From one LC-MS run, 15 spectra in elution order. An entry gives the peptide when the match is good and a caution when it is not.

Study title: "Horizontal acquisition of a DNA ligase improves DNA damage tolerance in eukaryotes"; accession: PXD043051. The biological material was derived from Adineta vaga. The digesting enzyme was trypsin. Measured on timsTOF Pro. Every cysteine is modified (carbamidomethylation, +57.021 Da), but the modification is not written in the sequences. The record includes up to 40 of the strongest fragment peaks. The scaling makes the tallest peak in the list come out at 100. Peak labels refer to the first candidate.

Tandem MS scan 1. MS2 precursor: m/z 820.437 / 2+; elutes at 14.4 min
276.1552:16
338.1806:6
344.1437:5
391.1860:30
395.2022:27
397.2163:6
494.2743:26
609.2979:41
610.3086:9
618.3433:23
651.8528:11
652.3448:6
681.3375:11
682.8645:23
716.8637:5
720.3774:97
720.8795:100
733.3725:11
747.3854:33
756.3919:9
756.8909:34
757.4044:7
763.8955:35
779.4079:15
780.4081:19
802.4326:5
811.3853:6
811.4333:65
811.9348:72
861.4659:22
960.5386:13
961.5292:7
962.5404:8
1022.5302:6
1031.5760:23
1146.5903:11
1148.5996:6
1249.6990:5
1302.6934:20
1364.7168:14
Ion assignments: 276.1552 = y2 +EK, 391.1860 = y3 +D, 618.3433 = y5 +KV, 733.3725 = y6 +D, 861.4659 = y7 +K, 960.5386 = y8 +V, 1031.5760 = y9 +A, 1146.5903 = y10 +D, 494.2743 = b5, 609.2979 = b6 +D, 779.4079 = b8 +AV, 1022.5302 = b10 +KD, 1249.6990 = b12 +KV, 1364.7168 = b13 +D, 682.8645 = b13^2, 747.3854 = b14^2 +E, 811.4333 = precursor-H2O^2, 811.9348 = precursor-NH3^2, 344.1437 = VDE internal, 395.2022 = SHGI internal
Peptide: VSHGIDAVKDKVDEK
Match confidence: 99%
Modifications: none
Neutral mass: 1638.859 Da
Order not fixed by the main ion series: V1-I5, K11-V12

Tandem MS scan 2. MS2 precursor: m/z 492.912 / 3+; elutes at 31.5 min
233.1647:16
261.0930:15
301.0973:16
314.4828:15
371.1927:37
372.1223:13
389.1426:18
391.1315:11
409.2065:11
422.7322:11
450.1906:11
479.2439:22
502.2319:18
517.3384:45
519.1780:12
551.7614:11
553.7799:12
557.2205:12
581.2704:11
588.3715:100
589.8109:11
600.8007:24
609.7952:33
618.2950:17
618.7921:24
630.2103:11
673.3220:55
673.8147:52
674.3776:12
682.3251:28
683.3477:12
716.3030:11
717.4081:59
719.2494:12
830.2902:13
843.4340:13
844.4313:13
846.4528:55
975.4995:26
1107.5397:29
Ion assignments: 517.3384 = y4, 588.3715 = y5 +A, 717.4081 = y6 +E, 846.4528 = y7 +E, 975.4995 = y8 +E, 553.7799 = y9^2 +M, 618.2950 = y10^2 +E, 682.3251 = y11^2 +Q, 371.1927 = b3 +IQE, 502.2319 = b4 +M, 479.2439 = y8-H2O^2, 673.3220 = y11-H2O^2, 673.8147 = y11-NH3^2, 261.0930 = EM internal, 519.1780 = EMEE internal, 618.7921 = y10^2 M+1
Peptide: IQEMEEEAEKLK
Match confidence: 99%
Modifications: none
Neutral mass: 1475.714 Da
Order not fixed by the main ion series: E9-K12

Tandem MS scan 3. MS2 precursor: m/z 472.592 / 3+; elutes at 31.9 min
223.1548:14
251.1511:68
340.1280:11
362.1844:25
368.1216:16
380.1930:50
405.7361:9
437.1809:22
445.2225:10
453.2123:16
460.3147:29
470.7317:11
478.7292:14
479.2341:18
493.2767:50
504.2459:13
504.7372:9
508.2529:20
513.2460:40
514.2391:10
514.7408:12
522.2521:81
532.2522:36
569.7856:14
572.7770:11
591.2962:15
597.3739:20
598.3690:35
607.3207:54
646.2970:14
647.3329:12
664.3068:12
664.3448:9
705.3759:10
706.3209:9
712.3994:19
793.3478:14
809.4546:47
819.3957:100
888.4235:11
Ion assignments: 460.3147 = y4, 597.3739 = y5 +H, 712.3994 = y6 +D, 809.4546 = y7 +P, 251.1511 = b2 +HL, 380.1930 = b3 +E, 493.2767 = b4 +I, 607.3207 = b5 +N, 819.3957 = b7 +PD, 478.7292 = b8^2 +H, 522.2521 = b9^2 +S, 362.1844 = b3-H2O, 513.2460 = b9-H2O^2, 569.7856 = b10-H2O^2, 223.1548 = a2, 340.1280 = DHS internal, 437.1809 = PDHS internal, 453.2123 = DHSI internal
Peptide: HLEINPDHSIIK
Match confidence: 99%
Modifications: none
Neutral mass: 1414.754 Da
Order not fixed by the main ion series: H1-L2, I10-K12

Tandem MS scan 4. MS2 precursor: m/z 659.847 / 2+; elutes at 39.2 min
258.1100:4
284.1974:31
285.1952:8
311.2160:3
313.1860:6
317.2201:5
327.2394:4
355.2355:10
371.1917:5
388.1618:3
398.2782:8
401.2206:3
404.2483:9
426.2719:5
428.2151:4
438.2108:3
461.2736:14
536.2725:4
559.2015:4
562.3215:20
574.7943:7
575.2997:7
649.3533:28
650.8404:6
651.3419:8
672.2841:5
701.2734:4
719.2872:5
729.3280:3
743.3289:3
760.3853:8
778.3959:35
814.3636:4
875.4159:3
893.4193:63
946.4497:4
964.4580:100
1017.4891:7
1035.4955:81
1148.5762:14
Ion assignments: 317.2201 = y3 +IGK, 404.2483 = y4 +S, 461.2736 = y5 +G, 562.3215 = y6 +T, 649.3533 = y7 +S, 778.3959 = y8 +E, 893.4193 = y9 +D, 964.4580 = y10 +A, 1035.4955 = y11 +A, 1148.5762 = y12 +L, 574.7943 = y12^2, 284.1974 = b3 +GLL, 355.2355 = b4 +A, 426.2719 = b5 +A, 760.3853 = y8-H2O, 875.4159 = y9-H2O, 438.2108 = y9-H2O^2, 946.4497 = y10-H2O, 1017.4891 = y11-H2O, 327.2394 = a4, 398.2782 = a5, 650.8404 = precursor-H2O^2, 651.3419 = precursor-NH3^2, 258.1100 = AAD internal, 371.1917 = LAAD internal, 575.2997 = y12^2 M+1
Peptide: GLLAADESTGSIGK
Match confidence: 99%
Modifications: none
Neutral mass: 1317.679 Da
Order not fixed by the main ion series: G1-L2, I12-K14

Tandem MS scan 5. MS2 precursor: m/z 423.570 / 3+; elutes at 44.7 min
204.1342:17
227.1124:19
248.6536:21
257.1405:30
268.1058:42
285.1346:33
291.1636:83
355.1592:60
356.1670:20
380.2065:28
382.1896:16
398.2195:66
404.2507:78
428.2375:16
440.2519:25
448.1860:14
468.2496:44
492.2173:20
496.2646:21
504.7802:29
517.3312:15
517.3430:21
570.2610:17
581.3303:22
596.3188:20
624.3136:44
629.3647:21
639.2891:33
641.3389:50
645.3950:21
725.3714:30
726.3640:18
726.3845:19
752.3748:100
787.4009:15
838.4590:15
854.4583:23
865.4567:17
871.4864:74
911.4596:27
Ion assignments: 204.1342 = y2 +GK, 291.1636 = y3 +S, 404.2507 = y4 +I, 517.3312 = y5 +L, 645.3950 = y6 +Q, 871.4864 = y8 +PE, 504.7802 = y9^2 +H, 398.2195 = b3 +LFH, 624.3136 = b5 +PE, 752.3748 = b6 +Q, 865.4567 = b7 +L, 854.4583 = y8-NH3, 496.2646 = y9-NH3^2, 380.2065 = b3-H2O, 596.3188 = a5, 257.1405 = FH-CO internal, 285.1346 = FH internal, 355.1592 = PEQ internal, 382.1896 = FHP internal, 492.2173 = HPEQ internal, 581.3303 = PEQLI internal
Peptide: LFHPEQLISGK
Match confidence: 99%
Modifications: none
Neutral mass: 1267.688 Da
Order not fixed by the main ion series: L1-F2, P4-E5, G10-K11

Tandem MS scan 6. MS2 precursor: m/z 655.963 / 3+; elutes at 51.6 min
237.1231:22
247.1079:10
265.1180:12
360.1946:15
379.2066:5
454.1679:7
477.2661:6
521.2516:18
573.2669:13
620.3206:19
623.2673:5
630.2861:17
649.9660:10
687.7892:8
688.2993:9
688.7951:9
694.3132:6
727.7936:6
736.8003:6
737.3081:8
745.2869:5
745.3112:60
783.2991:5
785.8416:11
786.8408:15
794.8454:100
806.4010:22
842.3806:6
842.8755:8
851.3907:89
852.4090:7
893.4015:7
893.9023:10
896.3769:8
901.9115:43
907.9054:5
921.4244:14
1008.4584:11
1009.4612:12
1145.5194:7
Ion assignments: 521.2516 = y4, 620.3206 = y5 +V, 806.4010 = y6 +W, 921.4244 = y7 +D, 1008.4584 = y8 +S, 1145.5194 = y9 +H, 573.2669 = y9^2, 630.2861 = y10^2 +N, 687.7892 = y11^2 +D, 745.3112 = y12^2 +D, 794.8454 = y13^2 +V, 851.3907 = y14^2 +I, 901.9115 = y15^2 +T, 265.1180 = b2 +YT, 477.2661 = b4 +IV, 896.3769 = b15^2, 736.8003 = y12-NH3^2, 785.8416 = y13-H2O^2, 842.3806 = y14-H2O^2, 842.8755 = y14-NH3^2, 893.4015 = y15-NH3^2, 247.1079 = b2-H2O, 360.1946 = b3-H2O, 237.1231 = a2, 649.9660 = precursor-H2O^3, 454.1679 = DNHS internal, 737.3081 = y12-NH3^2 M+1, 893.9023 = y15-NH3^2 M+1, 1009.4612 = y8 M+1
Peptide: YTIVDDNHSDWVSCVR
Match confidence: 99%
Modifications: only the fixed ones
Neutral mass: 1964.867 Da
Order not fixed by the main ion series: S13-V15

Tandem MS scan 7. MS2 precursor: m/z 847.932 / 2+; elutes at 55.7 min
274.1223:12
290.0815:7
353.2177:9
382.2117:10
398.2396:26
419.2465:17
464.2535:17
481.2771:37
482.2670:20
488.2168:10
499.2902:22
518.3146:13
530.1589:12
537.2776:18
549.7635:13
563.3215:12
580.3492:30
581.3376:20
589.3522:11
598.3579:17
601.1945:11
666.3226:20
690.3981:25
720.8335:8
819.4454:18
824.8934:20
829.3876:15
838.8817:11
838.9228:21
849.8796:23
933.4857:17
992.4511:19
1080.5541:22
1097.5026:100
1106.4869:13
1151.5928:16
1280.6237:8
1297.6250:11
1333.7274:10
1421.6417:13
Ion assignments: 1097.5026 = y9, 1297.6250 = y11 +TV, 398.2396 = b4, 499.2902 = b5 +T, 598.3579 = b6 +V, 488.2168 = y4-NH3, 481.2771 = b5-H2O, 482.2670 = b5-NH3, 580.3492 = b6-H2O, 581.3376 = b6-NH3, 838.9228 = precursor-H2O^2
Peptide: QAVVTVPAYFNDSQR
Match confidence: 60%
Neutral mass: 1693.849 Da
Probable second peptide in the scan: LCRGTDYYETFNR/2 at m/z 847.88, with 274.1223 = b2, 537.2776 = y4, 666.3226 = y5, 829.3876 = y6, 992.4511 = y7, 1421.6417 = y11

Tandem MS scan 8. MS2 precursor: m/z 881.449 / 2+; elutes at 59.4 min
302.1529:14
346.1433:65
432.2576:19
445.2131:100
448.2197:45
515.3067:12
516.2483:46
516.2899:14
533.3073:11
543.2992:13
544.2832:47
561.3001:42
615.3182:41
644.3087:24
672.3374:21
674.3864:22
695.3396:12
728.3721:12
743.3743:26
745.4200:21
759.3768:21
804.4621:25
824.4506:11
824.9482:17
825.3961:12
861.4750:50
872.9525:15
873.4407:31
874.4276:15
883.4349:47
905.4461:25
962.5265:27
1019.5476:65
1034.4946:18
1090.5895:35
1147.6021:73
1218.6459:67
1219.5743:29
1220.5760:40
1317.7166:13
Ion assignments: 432.2576 = y4, 533.3073 = y5 +T, 804.4621 = y8 +GTL, 861.4750 = y9 +G, 962.5265 = y10 +T, 1019.5476 = y11 +G, 1090.5895 = y12 +A, 1147.6021 = y13 +G, 1218.6459 = y14 +A, 1317.7166 = y15 +V, 346.1433 = b3 +VDM, 445.2131 = b4 +V, 544.2832 = b5 +V, 615.3182 = b6 +A, 672.3374 = b7 +G, 743.3743 = b8 +A, 883.4349 = b10-H2O, 516.2899 = a5, 872.9525 = precursor-NH3^2
Peptide: VDMVVAGAGTGGTLTGLSR
Match confidence: 90%
Modifications: none
Neutral mass: 1760.883 Da
Order not fixed by the main ion series: V1-M3, G12-L14, G16-R19

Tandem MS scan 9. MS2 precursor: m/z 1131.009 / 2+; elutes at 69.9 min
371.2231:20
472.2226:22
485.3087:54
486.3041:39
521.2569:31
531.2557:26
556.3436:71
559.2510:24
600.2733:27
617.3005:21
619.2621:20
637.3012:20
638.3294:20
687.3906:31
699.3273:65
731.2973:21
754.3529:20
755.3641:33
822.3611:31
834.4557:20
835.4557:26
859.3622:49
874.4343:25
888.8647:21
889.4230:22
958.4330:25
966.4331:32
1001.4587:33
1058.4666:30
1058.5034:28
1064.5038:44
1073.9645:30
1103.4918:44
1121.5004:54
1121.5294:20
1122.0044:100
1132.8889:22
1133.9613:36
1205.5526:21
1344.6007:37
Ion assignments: 966.4331 = y8, 1103.4918 = y9 +H, 1001.4587 = y17^2, 559.2510 = b5, 731.2973 = b7 +GD, 859.3622 = b8 +Q, 600.2733 = y10-NH3^2, 531.2557 = a5
Peptide: GSDWLGDQDAIHYMAEEAPR
Match confidence: 90%
Modifications: none
Neutral mass: 2260.003 Da
Order not fixed by the main ion series: G1-D3, W4-L5, G6-D7, D9-I11, Y13-R20
Probable second peptide in the scan: ITEWSHYYDDDFMAPQLK/2 at m/z 1130.01, with 485.3087 = y4, 556.3436 = y5, 754.3529 = b6, 834.4557 = y7, 1064.5038 = y9

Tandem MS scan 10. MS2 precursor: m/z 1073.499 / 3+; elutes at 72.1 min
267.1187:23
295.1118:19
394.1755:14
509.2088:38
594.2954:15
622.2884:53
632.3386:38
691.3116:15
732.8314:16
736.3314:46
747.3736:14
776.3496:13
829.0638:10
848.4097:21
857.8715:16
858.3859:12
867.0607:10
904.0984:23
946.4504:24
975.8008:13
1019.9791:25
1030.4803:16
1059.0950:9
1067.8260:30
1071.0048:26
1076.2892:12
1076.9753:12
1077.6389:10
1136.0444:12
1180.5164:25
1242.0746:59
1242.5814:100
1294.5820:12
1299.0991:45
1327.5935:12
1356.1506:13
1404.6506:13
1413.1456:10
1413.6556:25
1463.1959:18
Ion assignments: 632.3386 = y5, 747.3736 = y6 +D, 848.4097 = y7 +T, 1180.5164 = y10 +TCA, 1327.5935 = y11 +F, 732.8314 = y12^2 +H, 776.3496 = y13^2 +S, 857.8715 = y14^2 +Y, 1136.0444 = y19^2, 1242.0746 = y21^2 +PD, 1299.0991 = y22^2 +N, 1413.1456 = y24^2 +DL, 295.1118 = b2 +MY, 394.1755 = b3 +V, 509.2088 = b4 +D, 622.2884 = b5 +L, 736.3314 = b6 +N, 946.4504 = b16^2, 1019.9791 = b17^2 +F, 1404.6506 = y24-NH3^2, 267.1187 = a2, 594.2954 = a5, 1067.8260 = precursor-NH3^3, 1242.5814 = y21^2 M+1, 1413.6556 = y24^2 M+1
Peptide: MYVDLNPDSDKIIYSHFTCATDTENIR
Match confidence: 99%
Modifications: only the fixed ones
Neutral mass: 3217.475 Da
Order not fixed by the main ion series: M1-Y2, P7-D8, S9-I13, T18-A20, T23-R27

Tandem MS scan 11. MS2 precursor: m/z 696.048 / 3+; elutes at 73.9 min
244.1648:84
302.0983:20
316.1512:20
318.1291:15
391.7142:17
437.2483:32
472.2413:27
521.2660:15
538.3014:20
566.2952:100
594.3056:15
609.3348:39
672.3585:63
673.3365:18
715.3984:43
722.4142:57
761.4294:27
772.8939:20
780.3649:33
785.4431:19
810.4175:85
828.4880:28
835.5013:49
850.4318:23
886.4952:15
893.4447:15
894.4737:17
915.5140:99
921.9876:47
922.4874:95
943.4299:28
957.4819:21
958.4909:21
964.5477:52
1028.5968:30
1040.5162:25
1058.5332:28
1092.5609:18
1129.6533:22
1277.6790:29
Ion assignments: 244.1648 = y2 +PK, 715.3984 = y6, 828.4880 = y7 +L, 915.5140 = y8 +S, 1028.5968 = y9 +L, 1129.6533 = y10 +T, 437.2483 = b4, 566.2952 = b5 +E, 810.4175 = b7 +PF, 957.4819 = b8 +F, 1058.5332 = b9 +T, 921.9876 = b16^2, 1040.5162 = b9-H2O, 538.3014 = a5, 316.1512 = SLD internal, 472.2413 = DIKD internal, 922.4874 = b16^2 M+1, 958.4909 = b8 M+1
Peptide: SVIHEPFFTLSLDIKDPK
Match confidence: 99%
Modifications: none
Neutral mass: 2085.122 Da
Order not fixed by the main ion series: S1-H4, P6-F7, D13-D16, P17-K18

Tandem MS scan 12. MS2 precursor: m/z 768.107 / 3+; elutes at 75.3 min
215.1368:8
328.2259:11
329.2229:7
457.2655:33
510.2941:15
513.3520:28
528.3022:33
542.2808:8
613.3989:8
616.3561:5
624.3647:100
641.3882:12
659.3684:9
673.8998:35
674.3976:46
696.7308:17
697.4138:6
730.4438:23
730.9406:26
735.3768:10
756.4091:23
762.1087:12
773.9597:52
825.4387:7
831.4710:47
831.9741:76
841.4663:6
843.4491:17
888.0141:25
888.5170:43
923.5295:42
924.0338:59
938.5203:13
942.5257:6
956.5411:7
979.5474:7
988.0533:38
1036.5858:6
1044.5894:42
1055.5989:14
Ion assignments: 513.3520 = y4, 773.9597 = y14^2, 831.4710 = y15^2 +D, 888.0141 = y16^2 +L, 923.5295 = y17^2 +A, 988.0533 = y18^2 +E, 1044.5894 = y19^2 +L, 696.7308 = y19^3, 215.1368 = b2 +TL, 328.2259 = b3 +L, 457.2655 = b4 +E, 528.3022 = b5 +A, 641.3882 = b6 +L, 756.4091 = b7 +D, 979.5474 = y18-NH3^2, 510.2941 = b5-H2O, 1055.5989 = b20-H2O^2, 762.1087 = precursor-H2O^3, 831.9741 = y15^2 M+1, 888.5170 = y16^2 M+1, 924.0338 = y17^2 M+1
Peptide: TLLEALDAVIPPSRPTDKPLR
Match confidence: 90%
Modifications: none
Neutral mass: 2301.299 Da
Order not fixed by the main ion series: T1-L2, A8-D17, K18-R21

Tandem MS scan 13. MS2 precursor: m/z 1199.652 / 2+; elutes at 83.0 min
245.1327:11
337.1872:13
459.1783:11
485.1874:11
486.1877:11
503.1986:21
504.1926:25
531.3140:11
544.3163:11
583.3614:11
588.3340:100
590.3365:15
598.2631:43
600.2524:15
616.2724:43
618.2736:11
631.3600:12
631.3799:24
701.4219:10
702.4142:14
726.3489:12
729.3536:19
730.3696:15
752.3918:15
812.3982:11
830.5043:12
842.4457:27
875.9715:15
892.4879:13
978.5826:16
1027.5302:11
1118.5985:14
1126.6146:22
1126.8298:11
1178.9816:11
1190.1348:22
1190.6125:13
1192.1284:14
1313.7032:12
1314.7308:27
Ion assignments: 531.3140 = y5, 830.5043 = y8 +SLV, 245.1327 = b2 +ML, 1126.6146 = b9, 1027.5302 = b18^2, 875.9715 = b15-H2O^2
Peptide: MLREELQLLQEQGSLVGEVVK
Match confidence: 90%
Modifications: none
Neutral mass: 2397.289 Da
Order not fixed by the main ion series: M1-L2, R3-L9, Q10-G13, S14-V16, G17-E18, V19-K21

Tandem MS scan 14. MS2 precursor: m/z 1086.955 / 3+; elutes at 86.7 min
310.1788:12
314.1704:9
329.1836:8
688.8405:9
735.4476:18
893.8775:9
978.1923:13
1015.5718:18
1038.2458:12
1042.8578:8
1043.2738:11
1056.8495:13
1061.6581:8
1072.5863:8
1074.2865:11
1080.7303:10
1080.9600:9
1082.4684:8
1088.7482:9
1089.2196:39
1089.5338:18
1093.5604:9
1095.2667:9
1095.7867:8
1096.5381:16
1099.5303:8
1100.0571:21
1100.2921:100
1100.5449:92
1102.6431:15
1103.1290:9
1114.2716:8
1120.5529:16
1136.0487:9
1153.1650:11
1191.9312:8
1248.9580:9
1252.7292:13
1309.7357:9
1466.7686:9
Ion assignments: 310.1788 = y2 +YK, 735.4476 = y12^2, 1309.7357 = y23^2, 1015.5718 = y27^3, 1080.9600 = precursor-H2O^3
Peptide: TLLEALDAVIPPSRPTDKPLRLPLQDVYK
Match confidence: 60%
Neutral mass: 3257.843 Da

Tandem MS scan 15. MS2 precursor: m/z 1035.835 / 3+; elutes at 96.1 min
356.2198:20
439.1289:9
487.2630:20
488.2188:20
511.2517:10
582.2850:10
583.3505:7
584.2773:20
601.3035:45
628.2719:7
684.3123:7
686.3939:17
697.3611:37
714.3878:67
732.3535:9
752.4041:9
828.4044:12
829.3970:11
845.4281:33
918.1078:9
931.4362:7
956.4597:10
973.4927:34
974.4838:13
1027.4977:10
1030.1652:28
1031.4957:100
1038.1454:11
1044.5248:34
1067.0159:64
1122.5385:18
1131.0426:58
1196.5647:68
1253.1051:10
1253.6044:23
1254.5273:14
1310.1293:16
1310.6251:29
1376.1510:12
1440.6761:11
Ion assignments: 1254.5273 = y10, 684.3123 = y11^2 +L, 1031.4957 = y18^2, 1067.0159 = y19^2 +A, 1131.0426 = y20^2 +Q, 1196.5647 = y21^2 +M, 1253.1051 = y22^2 +L, 1310.1293 = y23^2 +N, 356.2198 = b3 +LLE, 487.2630 = b4 +M, 601.3035 = b5 +N, 714.3878 = b6 +L, 845.4281 = b7 +M, 973.4927 = b8 +Q, 1044.5248 = b9 +A, 1122.5385 = y20-NH3^2, 584.2773 = b5-NH3, 697.3611 = b6-NH3, 828.4044 = b7-NH3, 956.4597 = b8-NH3, 1027.4977 = b9-NH3, 686.3939 = a6, 1030.1652 = precursor-NH3^3, 488.2188 = LEMN internal, 511.2517 = PQVAD internal, 1253.6044 = y22^2 M+1, 1310.6251 = y23^2 M+1
Peptide: LLEMNLMQAPQVADAILGNNMFTHYDR
Match confidence: 90%
Modifications: none
Neutral mass: 3104.483 Da
Order not fixed by the main ion series: L1-E3, P10-I16, G18-R27